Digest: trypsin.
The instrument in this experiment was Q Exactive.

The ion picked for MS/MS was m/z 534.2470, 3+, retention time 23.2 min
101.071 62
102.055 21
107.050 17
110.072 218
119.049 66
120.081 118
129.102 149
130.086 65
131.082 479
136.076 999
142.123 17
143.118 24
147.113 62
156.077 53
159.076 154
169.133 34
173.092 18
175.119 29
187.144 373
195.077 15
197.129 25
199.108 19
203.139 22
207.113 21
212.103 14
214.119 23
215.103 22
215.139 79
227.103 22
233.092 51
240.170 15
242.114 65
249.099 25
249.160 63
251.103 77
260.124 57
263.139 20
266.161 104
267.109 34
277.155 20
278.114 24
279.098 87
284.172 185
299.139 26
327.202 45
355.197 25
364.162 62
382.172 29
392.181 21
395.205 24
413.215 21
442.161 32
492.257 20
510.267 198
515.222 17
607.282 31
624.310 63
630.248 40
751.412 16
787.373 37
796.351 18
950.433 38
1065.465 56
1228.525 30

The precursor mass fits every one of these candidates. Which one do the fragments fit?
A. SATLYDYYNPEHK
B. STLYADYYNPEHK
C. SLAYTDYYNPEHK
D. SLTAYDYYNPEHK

Option: A; peptide: SATLYDYYNPEHK. Match counts for b and y ions: 12 for A, 9 for B, 9 for C and 10 for D.

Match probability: 99%
What each peak is: 136.076 -> immonium Y, 131.082 -> a2+, 187.144 -> internal-TL-CO, 110.072 -> immonium H, 510.267 -> y4+, 284.172 -> y2+, 159.076 -> b2+, 129.102 -> y1-H2O+, 266.161 -> y2-H2O+, 279.098 -> internal-YD, 215.139 -> internal-TL, 251.103 -> internal-YD-CO, 130.086 -> y1-NH3+, 242.114 -> b3-H2O+, 624.310 -> y5+, 249.160 -> internal-LY-CO, 364.162 -> internal-PEH, 147.113 -> y1+, 260.124 -> b3+, 1065.465 -> y8+, 950.433 -> y7+, 787.373 -> y6+, 267.109 -> internal-EH, 442.161 -> internal-YDY, 607.282 -> y5-NH3+, 1228.525 -> y9+, 355.197 -> b4-H2O+, 249.099 -> internal-EH-H2O, 197.129 -> internal-TL-H2O, 395.205 -> y3-H2O+, 278.114 -> internal-YN, 227.103 -> internal-PE, 207.113 -> y3++, 413.215 -> y3+, 392.181 -> internal-LYD, 102.055 -> immonium E, 277.155 -> internal-LY, 492.257 -> y4-H2O+, 199.108 -> internal-PE-CO, 173.092 -> internal-AT, 796.351 -> b7-H2O+, 212.103 -> internal-NP